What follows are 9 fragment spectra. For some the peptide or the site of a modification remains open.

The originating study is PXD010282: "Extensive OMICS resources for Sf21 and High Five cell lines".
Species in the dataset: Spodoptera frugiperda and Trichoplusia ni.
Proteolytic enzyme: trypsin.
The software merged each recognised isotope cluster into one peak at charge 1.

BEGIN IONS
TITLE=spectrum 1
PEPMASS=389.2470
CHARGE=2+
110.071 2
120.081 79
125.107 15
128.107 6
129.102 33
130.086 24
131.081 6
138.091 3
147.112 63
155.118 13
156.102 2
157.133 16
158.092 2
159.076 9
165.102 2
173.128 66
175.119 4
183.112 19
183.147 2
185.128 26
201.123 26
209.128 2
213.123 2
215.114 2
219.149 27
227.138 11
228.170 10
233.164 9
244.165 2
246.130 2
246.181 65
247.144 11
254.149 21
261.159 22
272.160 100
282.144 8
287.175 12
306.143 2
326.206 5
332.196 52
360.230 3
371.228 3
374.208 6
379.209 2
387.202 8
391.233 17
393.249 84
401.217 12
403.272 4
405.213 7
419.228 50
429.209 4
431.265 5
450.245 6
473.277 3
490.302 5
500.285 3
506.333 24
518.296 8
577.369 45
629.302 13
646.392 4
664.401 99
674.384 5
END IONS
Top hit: LSAIFVK
ID confidence: 95%
Alternatives: n/a
Fragment annotation: immonium F at 120.081; y1-H2O at 129.102; y1-NH3 at 130.086; internal SA-CO at 131.081; y1 at 147.112; internal AI-CO at 157.133; internal SA at 159.076; a2 at 173.128; b2-H2O at 183.112; internal AI at 185.128; b2 at 201.123; internal FV-CO at 219.149; y2-H2O at 228.170; internal IF-CO at 233.164; a3 at 244.165; y2 at 246.181; internal FV at 247.144; b3-H2O at 254.149; internal IF at 261.159; b3 at 272.160; internal AIF at 332.196; internal IFV at 360.230; y3 at 393.249; internal SAIF at 419.228; internal AIFV at 431.265; y4 at 506.333; y5 at 577.369; y6-H2O at 646.392; y6 at 664.401

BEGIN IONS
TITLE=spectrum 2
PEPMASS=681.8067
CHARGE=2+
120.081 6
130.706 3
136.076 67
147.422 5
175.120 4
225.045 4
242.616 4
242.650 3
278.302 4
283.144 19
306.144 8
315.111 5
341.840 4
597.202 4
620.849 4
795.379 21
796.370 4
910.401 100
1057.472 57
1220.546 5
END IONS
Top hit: not identified

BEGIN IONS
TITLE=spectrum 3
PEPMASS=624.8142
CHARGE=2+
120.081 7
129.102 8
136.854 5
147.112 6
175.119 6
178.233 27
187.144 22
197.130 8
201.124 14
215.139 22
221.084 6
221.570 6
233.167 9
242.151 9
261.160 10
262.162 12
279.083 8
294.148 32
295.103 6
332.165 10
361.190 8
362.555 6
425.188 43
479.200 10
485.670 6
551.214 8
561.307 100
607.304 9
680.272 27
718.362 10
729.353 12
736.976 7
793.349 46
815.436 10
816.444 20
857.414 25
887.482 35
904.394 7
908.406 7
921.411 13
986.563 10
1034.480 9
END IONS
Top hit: LTIQIENDM[+15.9949]R
ID confidence: 90%
Alternatives: n/a
Fragment annotation: y1 at 175.119; a2 at 187.144; b2-H2O at 197.130; b2 at 215.139; y4 at 551.214; y5 at 680.272; y6-CH4SO at 729.353; y6 at 793.349; y7-CH4SO at 857.414; y7-NH3 at 904.394; y7 at 921.411; y8 at 1034.480

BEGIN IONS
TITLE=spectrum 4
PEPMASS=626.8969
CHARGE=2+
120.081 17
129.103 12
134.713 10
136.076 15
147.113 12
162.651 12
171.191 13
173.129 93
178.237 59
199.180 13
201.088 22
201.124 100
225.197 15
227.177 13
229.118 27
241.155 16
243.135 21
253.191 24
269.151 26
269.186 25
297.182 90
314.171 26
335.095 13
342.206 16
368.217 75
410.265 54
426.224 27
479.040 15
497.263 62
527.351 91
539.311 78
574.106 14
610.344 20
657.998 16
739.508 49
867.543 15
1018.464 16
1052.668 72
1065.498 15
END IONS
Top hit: TVAEILVPAVLK
ID confidence: 75%
Alternatives: n/a
Fragment annotation: y1-H2O at 129.103; y1 at 147.113; a2 at 173.129; b2 at 201.124; internal AEI at 314.171; y5 at 527.351; y7 at 739.508; y10 at 1052.668

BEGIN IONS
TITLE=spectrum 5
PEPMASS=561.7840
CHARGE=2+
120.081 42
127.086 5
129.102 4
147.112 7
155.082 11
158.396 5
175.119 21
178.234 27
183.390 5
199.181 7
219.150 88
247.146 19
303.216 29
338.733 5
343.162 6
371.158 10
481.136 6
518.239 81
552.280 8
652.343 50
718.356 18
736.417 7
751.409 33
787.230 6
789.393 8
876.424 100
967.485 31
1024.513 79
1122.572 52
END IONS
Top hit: FVSASLPC[+57.0215]NK
ID confidence: 95%
Alternatives: n/a
Fragment annotation: immonium F at 120.081; y1-H2O at 129.102; y1 at 147.112; a2 at 219.150; b2 at 247.146; y4 at 518.239; y6 at 718.356; y7 at 789.393; y8 at 876.424

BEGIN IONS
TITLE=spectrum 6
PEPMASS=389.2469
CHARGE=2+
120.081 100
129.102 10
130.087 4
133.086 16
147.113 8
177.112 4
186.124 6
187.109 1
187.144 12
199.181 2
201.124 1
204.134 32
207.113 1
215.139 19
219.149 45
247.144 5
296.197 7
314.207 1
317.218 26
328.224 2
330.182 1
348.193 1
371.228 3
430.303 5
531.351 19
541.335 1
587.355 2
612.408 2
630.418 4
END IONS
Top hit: FVTLIGK
ID confidence: 95%
Alternatives: n/a
Fragment annotation: immonium F at 120.081; y1-H2O at 129.102; y1-NH3 at 130.087; y1 at 147.113; y2-H2O at 186.124; y2-NH3 at 187.109; internal TL-CO at 187.144; internal VT at 201.124; y2 at 204.134; internal TL at 215.139; a2 at 219.149; b2 at 247.144; internal VTL-H2O at 296.197; internal VTL at 314.207; y3 at 317.218; internal TLI at 328.224; b3-H2O at 330.182; b3 at 348.193; y4 at 430.303; y5 at 531.351; y6-H2O at 612.408; y6 at 630.418

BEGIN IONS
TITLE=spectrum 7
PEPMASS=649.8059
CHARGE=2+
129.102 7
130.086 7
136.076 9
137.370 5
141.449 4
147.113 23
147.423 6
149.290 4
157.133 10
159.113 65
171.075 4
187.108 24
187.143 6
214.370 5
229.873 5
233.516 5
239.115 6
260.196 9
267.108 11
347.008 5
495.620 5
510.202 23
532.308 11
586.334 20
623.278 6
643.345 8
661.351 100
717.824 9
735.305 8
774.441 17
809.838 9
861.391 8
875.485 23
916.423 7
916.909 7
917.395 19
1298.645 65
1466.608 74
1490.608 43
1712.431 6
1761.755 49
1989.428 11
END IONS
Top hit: none found

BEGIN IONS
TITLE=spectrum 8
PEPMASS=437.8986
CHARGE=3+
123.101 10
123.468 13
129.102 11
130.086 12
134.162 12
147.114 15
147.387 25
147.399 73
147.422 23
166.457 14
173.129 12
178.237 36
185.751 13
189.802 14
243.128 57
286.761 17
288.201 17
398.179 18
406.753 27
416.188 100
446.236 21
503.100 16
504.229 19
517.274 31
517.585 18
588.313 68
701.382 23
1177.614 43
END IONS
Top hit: no peptide assigned

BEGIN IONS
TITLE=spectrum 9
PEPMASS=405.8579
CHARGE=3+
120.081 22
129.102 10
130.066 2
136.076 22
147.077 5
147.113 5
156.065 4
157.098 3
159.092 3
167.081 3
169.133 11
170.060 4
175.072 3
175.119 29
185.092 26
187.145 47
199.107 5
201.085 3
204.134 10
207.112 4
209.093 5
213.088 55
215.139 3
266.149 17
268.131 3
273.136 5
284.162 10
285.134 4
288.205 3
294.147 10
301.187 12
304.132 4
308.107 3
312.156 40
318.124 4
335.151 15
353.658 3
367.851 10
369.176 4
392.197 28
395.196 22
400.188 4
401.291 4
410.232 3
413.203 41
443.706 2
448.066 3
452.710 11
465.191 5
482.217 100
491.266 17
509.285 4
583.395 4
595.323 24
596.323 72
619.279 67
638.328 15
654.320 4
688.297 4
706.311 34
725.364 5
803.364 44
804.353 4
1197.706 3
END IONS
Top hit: unidentified